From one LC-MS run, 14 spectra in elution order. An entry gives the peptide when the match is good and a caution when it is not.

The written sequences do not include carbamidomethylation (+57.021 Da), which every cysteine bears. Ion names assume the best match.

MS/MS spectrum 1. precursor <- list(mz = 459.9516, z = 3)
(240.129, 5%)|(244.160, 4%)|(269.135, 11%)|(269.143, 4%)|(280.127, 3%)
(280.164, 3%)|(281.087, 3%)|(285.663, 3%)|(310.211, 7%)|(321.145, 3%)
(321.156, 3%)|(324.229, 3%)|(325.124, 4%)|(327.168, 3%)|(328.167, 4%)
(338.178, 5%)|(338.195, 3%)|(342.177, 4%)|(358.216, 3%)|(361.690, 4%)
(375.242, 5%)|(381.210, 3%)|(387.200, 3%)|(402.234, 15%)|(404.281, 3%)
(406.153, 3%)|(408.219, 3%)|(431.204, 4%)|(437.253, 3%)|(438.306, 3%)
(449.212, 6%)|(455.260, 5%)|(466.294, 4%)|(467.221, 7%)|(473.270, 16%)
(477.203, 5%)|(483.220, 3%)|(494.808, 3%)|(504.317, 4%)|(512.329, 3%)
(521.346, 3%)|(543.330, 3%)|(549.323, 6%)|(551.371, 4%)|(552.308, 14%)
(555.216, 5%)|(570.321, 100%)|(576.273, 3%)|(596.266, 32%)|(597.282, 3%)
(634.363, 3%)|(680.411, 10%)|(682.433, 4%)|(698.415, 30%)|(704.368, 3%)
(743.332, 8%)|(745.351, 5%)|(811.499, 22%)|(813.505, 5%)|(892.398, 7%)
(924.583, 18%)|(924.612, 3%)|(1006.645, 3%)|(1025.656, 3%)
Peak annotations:
m/z 285.663: y6(2+)
m/z 310.211: int(PVI)
m/z 402.234: y4
m/z 438.306: int(KPVI)
m/z 455.260: y5-H2O
m/z 473.270: y5
m/z 512.329: y10(2+)
m/z 552.308: y6-H2O
m/z 570.321: y6
m/z 680.411: y7-H2O
m/z 698.415: y7
m/z 811.499: y8
m/z 924.583: y9
Proposed peptide: EKPVILKPATGPK (confidence 80%); else EKPVIIKPATGPK (confidence 20%)

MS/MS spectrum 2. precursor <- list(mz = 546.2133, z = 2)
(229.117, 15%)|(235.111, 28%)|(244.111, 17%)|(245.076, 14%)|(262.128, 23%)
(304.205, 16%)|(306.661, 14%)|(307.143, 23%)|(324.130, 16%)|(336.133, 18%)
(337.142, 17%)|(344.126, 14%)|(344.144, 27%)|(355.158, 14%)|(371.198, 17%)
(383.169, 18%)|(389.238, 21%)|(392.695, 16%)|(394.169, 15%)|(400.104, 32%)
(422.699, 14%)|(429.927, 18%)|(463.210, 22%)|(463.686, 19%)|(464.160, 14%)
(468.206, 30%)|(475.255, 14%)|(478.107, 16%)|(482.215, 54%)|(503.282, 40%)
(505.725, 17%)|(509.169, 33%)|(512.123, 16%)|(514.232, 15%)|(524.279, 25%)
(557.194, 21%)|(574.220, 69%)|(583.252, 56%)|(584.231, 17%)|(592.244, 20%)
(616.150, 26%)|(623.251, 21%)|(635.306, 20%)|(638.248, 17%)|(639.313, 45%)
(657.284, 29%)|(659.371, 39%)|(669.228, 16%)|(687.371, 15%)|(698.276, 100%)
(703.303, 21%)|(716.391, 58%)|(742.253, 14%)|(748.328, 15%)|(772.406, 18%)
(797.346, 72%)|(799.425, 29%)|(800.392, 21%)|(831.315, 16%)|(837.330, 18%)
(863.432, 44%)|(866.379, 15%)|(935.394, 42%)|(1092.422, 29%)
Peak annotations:
m/z 307.143: y2
m/z 463.686: y7-H2O(2+)
m/z 509.169: b4
m/z 583.252: y4
m/z 698.276: y5
m/z 797.346: y6
Proposed peptide: M[Oxidation]M[Oxidation]VDEFCK (confidence 95%)

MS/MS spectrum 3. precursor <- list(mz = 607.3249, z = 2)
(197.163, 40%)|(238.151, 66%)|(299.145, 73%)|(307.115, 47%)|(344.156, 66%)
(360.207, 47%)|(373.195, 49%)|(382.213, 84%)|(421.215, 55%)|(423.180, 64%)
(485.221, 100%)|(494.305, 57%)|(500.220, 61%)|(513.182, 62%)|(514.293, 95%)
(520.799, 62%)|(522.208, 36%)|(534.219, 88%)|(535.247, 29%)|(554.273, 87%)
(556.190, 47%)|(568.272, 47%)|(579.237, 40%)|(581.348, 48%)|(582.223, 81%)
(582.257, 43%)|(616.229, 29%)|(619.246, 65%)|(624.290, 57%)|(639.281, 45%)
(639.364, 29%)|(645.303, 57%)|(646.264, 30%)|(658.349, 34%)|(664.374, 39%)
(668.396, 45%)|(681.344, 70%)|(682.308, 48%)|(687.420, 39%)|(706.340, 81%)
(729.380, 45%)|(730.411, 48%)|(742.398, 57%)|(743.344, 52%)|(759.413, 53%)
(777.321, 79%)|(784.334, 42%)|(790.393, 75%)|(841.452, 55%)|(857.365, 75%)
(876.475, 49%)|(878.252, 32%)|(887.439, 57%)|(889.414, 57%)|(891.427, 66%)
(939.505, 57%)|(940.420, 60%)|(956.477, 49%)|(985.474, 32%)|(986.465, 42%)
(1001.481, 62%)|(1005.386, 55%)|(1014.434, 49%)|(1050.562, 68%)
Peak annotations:
m/z 373.195: b3
m/z 494.305: y4
m/z 581.348: y5
m/z 664.374: y6-CH4SO
m/z 841.452: y7
m/z 1001.481: y8
m/z 1050.562: y9-CH4SO
Proposed peptide: VICIM[Oxidation]SHPIK (confidence 90%)

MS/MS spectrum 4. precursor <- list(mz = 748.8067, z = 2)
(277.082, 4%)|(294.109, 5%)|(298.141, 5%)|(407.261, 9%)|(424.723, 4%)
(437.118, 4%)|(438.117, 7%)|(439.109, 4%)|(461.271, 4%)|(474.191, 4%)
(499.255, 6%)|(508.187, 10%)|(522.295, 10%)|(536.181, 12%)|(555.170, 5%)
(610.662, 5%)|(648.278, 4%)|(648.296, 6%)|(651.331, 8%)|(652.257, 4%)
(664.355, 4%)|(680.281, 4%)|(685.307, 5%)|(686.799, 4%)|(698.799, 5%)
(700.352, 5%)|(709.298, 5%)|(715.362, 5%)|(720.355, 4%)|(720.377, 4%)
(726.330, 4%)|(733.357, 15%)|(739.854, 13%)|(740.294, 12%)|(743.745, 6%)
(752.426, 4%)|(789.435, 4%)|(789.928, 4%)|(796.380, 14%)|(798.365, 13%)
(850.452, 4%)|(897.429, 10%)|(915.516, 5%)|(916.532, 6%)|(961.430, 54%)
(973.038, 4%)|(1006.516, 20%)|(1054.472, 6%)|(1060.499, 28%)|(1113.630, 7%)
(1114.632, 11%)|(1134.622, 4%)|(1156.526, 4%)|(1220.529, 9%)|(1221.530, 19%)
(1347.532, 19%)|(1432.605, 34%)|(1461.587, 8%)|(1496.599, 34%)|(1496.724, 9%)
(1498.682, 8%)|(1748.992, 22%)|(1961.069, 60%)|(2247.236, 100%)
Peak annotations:
m/z 277.082: b2
m/z 407.261: y3
m/z 437.118: b3
m/z 508.187: a4
m/z 522.295: y4
m/z 536.181: b4
m/z 555.170: int(YM[Oxidation]ED)
m/z 651.331: y5
m/z 740.294: parent-NH3(2+)
m/z 798.365: y6
m/z 897.429: y7-CH4SO
m/z 961.430: y7
m/z 1060.499: y8
m/z 1156.526: y9-CH4SO
m/z 1220.529: y9
m/z 1496.599: parent
Proposed peptide: M[Oxidation]ECVYM[Oxidation]EDFLK (confidence 99%)

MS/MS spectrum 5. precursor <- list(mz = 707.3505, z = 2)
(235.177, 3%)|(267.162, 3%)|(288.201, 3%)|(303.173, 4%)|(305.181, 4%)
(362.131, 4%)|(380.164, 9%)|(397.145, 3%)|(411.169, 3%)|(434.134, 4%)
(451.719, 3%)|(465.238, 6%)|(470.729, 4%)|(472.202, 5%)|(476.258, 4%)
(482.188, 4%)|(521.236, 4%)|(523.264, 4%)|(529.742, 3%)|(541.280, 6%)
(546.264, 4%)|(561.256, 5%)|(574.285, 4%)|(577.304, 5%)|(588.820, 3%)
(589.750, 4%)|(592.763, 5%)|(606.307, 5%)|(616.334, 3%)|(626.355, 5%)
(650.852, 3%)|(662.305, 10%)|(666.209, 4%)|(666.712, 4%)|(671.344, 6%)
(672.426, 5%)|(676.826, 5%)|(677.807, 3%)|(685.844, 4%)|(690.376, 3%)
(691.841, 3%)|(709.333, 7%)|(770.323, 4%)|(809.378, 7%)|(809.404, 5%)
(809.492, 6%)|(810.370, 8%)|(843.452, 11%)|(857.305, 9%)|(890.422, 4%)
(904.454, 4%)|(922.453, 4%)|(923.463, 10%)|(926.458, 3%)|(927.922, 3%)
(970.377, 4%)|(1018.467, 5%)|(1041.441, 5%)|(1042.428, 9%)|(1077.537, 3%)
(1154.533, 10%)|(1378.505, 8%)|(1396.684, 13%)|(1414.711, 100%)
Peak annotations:
m/z 672.426: y6
m/z 809.492: y7
m/z 857.305: b7
m/z 970.377: b8
m/z 1041.441: b9
m/z 1154.533: b10
Proposed peptide: [Gln->pyro-Glu]-QTNYDHDIALIK (confidence 90%)

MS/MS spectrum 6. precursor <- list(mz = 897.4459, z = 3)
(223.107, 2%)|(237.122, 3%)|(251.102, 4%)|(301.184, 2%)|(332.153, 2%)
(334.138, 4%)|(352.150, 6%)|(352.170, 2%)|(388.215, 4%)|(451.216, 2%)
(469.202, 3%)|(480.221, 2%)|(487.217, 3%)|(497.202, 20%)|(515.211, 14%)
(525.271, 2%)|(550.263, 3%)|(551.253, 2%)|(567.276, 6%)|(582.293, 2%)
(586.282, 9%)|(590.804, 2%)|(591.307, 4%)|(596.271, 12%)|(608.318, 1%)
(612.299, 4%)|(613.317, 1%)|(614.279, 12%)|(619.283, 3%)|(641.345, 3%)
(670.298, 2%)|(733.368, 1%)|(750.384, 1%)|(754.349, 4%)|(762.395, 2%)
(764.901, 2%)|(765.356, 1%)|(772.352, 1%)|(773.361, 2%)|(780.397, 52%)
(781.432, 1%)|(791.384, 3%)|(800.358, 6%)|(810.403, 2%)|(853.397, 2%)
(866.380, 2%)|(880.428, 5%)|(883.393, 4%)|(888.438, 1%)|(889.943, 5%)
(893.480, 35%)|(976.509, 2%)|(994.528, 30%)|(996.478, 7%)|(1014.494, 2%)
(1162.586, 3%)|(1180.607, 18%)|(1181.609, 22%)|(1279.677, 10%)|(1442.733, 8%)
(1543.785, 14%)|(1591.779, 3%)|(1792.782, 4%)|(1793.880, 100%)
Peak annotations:
m/z 301.184: y3
m/z 388.215: y4
m/z 480.221: int(PASHS)
m/z 525.271: y5
m/z 550.263: int(TYVW)
m/z 582.293: y11-NH3(2+)
m/z 590.804: y11(2+)
m/z 612.299: y6
m/z 762.395: y8-H2O
m/z 780.397: y8
m/z 880.428: y16-H2O(2+)
m/z 893.480: y9
m/z 976.509: y10-H2O
m/z 994.528: y10
m/z 1162.586: y11-H2O
m/z 1180.607: y11
m/z 1181.609: y11+i
m/z 1279.677: y12
m/z 1442.733: y13
m/z 1543.785: y14
Proposed peptide: ADDSVAPEKSFTYVWTLPASHSPGK (confidence 90%)

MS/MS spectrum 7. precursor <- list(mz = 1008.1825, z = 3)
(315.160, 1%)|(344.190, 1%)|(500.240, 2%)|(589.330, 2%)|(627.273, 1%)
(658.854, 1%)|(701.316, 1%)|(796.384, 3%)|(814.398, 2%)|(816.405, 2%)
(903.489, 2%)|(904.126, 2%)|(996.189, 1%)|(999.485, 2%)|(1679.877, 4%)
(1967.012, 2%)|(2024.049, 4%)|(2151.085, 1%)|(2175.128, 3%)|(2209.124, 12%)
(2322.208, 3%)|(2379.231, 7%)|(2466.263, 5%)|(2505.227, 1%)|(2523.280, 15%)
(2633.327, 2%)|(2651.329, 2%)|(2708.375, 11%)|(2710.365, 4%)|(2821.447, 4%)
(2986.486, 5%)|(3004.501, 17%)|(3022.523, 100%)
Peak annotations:
m/z 315.160: b4
m/z 500.240: b6
m/z 589.330: y6
m/z 627.273: b8-NH3
m/z 701.316: b9
m/z 796.384: b10-H2O
m/z 814.398: b10
m/z 903.489: y10
m/z 999.485: b12
m/z 1679.877: y19
m/z 1967.012: y22
m/z 2024.049: y23
m/z 2209.124: y25
m/z 2322.208: y26
m/z 2379.231: y27
m/z 2466.263: y28
m/z 2523.280: y29
m/z 2633.327: y30-H2O
m/z 2651.329: y30
m/z 2708.375: y31
m/z 2821.447: y32
m/z 3022.523: parent
Proposed peptide: GGSIGQGSGIGQGSSIGHGIGGIGQGSGIGQGSIK (confidence 90%)

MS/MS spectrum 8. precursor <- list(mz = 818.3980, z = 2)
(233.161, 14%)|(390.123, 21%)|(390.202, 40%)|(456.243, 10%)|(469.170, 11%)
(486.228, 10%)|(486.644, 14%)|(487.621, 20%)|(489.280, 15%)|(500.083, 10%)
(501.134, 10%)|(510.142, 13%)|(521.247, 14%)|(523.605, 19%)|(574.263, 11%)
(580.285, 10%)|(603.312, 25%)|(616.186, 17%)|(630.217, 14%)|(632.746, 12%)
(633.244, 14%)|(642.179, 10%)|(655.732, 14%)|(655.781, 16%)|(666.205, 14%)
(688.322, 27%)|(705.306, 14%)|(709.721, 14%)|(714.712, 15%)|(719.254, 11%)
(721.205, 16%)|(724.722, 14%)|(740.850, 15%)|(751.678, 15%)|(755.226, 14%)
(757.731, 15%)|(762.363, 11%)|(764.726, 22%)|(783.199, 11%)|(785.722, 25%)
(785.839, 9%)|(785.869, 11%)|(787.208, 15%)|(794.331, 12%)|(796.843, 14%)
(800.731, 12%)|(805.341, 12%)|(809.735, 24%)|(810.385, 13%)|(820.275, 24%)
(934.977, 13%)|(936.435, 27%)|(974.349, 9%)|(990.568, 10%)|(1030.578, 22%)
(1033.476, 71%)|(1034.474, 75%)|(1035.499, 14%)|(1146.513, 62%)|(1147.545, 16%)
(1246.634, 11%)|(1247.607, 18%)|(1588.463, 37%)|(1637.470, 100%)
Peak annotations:
m/z 233.161: a2
m/z 390.202: b3
m/z 456.243: int(LEVN)
m/z 489.280: b4
m/z 574.263: y10(2+)
m/z 603.312: b5
m/z 688.322: y12(2+)
m/z 762.363: y6
m/z 936.435: y8
m/z 1033.476: y9
m/z 1034.474: y9+i
m/z 1147.545: y10
Proposed peptide: FLEVNPSSLSEEER (confidence 90%)

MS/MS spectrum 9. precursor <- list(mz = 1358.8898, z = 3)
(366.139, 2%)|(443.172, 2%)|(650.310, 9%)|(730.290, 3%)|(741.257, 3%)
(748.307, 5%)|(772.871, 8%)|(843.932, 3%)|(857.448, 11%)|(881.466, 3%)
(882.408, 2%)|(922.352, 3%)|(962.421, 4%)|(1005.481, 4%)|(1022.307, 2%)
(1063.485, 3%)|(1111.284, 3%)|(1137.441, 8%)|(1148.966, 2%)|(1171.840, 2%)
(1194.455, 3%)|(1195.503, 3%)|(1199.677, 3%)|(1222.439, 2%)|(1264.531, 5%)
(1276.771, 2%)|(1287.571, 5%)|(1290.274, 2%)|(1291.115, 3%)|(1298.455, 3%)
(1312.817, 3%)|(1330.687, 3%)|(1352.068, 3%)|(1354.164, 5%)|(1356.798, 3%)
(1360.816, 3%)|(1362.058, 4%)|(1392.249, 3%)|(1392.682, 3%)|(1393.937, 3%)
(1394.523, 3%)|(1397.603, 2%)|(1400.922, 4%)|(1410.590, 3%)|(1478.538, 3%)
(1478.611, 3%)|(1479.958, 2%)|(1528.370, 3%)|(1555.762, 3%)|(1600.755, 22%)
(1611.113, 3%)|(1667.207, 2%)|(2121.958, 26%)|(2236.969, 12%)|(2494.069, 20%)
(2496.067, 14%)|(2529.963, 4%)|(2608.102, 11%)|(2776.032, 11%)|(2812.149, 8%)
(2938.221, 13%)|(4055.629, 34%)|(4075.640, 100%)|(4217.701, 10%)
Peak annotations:
m/z 650.310: y12(2+)
m/z 730.290: b6-H2O
m/z 748.307: b6
m/z 857.448: y8
m/z 962.421: y17(2+)
m/z 1137.441: b9
m/z 1194.455: b10
m/z 1362.058: y24(2+)
m/z 1600.755: y15
m/z 2121.958: y19
m/z 2236.969: y20
m/z 2494.069: y22
m/z 2608.102: y23
m/z 2776.032: b24
m/z 2938.221: y27
Proposed peptide: NFDANWCTQGASDNPCDPTYCGPFPESEPESQAVAR (confidence 90%)

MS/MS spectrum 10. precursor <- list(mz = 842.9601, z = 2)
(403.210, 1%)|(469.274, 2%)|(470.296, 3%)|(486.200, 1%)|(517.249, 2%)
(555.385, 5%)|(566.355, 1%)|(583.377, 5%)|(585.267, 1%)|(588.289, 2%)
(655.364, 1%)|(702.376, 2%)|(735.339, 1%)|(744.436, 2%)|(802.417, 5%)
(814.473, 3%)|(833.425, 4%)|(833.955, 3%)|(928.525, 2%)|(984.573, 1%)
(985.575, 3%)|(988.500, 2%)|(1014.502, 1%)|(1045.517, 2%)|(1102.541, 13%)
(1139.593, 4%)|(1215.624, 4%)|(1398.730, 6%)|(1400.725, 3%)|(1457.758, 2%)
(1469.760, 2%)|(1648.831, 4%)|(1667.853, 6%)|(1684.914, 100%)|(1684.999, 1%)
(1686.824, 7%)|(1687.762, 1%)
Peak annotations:
m/z 403.210: y3
m/z 470.296: b4
m/z 517.249: y4
m/z 555.385: a5
m/z 566.355: b5-NH3
m/z 583.377: b5
m/z 588.289: y5
m/z 802.417: y7
m/z 833.955: parent-H2O(2+)
m/z 988.500: y8
m/z 1045.517: y9
m/z 1102.541: y10
m/z 1215.624: y11
m/z 1457.758: y13
m/z 1684.914: parent
Proposed peptide: KVELLGGWTLANPMR (confidence 99%)

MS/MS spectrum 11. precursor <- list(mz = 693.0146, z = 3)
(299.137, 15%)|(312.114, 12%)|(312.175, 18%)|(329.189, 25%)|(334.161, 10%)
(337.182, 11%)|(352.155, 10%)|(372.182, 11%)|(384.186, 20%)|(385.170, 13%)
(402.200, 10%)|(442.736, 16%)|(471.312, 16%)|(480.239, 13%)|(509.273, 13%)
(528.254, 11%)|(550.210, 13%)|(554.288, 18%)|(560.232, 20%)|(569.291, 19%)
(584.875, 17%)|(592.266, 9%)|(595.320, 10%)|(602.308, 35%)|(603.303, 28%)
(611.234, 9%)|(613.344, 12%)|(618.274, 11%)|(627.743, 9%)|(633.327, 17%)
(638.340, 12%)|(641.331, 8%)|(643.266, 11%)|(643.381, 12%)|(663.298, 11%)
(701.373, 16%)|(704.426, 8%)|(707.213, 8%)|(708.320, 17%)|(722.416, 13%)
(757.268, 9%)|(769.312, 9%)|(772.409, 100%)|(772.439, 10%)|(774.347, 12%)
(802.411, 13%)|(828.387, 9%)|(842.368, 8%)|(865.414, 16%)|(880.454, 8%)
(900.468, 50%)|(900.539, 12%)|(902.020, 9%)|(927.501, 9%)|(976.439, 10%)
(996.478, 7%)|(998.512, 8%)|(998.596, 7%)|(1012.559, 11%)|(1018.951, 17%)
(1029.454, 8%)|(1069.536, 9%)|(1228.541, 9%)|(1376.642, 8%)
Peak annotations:
m/z 329.189: y3
m/z 384.186: b4-H2O
m/z 385.170: b4-NH3
m/z 402.200: b4
m/z 554.288: b6-H2O
m/z 602.308: y5
m/z 701.373: y6
m/z 772.409: y7
m/z 900.468: y8
m/z 976.439: b9-NH3
Proposed peptide: NSISLGYEEALQAVCLPGR (confidence 90%)

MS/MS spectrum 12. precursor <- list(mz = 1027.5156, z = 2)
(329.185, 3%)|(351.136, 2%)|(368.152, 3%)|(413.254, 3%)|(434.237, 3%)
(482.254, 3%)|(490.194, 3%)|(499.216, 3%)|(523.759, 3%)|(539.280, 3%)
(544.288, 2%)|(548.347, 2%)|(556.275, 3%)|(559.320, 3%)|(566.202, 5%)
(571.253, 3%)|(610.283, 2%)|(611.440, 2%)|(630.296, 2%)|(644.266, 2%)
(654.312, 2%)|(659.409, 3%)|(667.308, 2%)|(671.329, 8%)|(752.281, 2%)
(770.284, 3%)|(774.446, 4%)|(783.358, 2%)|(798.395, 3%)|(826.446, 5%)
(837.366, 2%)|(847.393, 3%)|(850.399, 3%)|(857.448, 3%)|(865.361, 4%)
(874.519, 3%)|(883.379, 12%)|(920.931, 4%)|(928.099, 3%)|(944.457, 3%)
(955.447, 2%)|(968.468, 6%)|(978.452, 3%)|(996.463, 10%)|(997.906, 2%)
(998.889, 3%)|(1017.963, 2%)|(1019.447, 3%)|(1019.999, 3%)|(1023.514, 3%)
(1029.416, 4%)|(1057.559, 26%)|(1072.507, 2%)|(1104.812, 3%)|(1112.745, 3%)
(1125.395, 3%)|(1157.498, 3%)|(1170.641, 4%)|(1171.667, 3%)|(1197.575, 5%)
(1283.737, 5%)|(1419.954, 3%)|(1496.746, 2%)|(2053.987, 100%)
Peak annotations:
m/z 434.237: y4
m/z 566.202: b5
m/z 752.281: b7-H2O
m/z 770.284: b7
m/z 774.446: y7
m/z 865.361: b8-H2O
m/z 883.379: b8
m/z 968.468: a9
m/z 978.452: b9-H2O
m/z 996.463: b9
m/z 1057.559: y10
m/z 1170.641: y11
m/z 1283.737: y12
Proposed peptide: DTGEYGFLLPADQIVSTAR with an M+1 precursor (confidence 90%)

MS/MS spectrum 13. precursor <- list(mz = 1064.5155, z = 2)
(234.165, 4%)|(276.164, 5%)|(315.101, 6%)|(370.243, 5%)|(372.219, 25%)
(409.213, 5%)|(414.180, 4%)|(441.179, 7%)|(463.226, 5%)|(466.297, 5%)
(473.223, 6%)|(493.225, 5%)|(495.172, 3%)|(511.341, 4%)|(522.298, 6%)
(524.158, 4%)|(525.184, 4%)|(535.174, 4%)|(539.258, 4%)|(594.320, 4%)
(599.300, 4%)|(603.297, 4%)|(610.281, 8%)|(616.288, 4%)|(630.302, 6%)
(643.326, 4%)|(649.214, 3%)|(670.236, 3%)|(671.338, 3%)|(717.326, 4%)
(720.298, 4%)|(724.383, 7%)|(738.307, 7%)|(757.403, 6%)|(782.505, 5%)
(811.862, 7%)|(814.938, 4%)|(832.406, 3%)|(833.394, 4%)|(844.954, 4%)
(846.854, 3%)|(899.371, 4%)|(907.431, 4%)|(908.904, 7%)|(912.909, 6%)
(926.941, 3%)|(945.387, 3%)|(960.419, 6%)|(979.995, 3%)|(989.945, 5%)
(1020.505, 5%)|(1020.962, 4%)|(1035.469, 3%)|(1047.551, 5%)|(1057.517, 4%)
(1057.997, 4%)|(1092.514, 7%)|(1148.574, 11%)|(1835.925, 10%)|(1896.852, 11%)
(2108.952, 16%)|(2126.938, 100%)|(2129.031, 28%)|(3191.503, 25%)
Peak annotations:
m/z 372.219: y4
m/z 610.281: b5
m/z 630.302: y11-H2O(2+)
m/z 907.431: y8
m/z 1035.469: y9
m/z 1148.574: y10
m/z 1835.925: y16
Proposed peptide: EYFIGIQEIQWDYAPAGK (confidence 90%)

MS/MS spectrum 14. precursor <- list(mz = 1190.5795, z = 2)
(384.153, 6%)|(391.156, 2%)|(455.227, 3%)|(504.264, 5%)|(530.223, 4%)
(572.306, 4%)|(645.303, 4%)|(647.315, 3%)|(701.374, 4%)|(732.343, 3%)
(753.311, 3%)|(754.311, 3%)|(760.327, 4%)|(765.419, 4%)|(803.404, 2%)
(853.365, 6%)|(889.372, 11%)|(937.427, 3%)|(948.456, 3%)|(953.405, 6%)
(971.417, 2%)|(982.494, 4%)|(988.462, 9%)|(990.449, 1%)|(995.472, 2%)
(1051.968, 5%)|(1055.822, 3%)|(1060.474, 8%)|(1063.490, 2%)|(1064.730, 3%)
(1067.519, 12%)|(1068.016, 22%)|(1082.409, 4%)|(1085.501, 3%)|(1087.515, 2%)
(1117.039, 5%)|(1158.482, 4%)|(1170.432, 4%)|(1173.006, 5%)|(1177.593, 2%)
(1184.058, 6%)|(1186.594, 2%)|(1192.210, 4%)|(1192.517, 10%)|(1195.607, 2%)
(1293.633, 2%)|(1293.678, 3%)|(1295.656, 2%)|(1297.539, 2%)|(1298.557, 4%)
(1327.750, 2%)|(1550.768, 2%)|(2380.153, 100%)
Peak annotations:
m/z 572.306: b5
m/z 645.303: y5
m/z 760.327: y6
m/z 889.372: y7
m/z 971.417: y8-NH3
m/z 988.462: y8
m/z 1063.490: b9-H2O
m/z 1067.519: y18(2+)
m/z 1068.016: y18(2+)+i
m/z 1087.515: y9
m/z 1117.039: y19(2+)
m/z 1186.594: y10
m/z 1293.633: b11
m/z 2380.153: parent
Proposed peptide: FVPLDQMYSLVVVEDNQNNR (confidence 90%)

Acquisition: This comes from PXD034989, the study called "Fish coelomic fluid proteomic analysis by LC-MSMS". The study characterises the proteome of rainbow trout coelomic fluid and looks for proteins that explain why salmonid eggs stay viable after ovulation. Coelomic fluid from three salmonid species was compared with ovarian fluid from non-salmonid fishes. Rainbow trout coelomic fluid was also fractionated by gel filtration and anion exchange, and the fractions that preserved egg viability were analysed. Protein digestion was performed with trypsin. Instrument for these spectra: timsTOF Pro.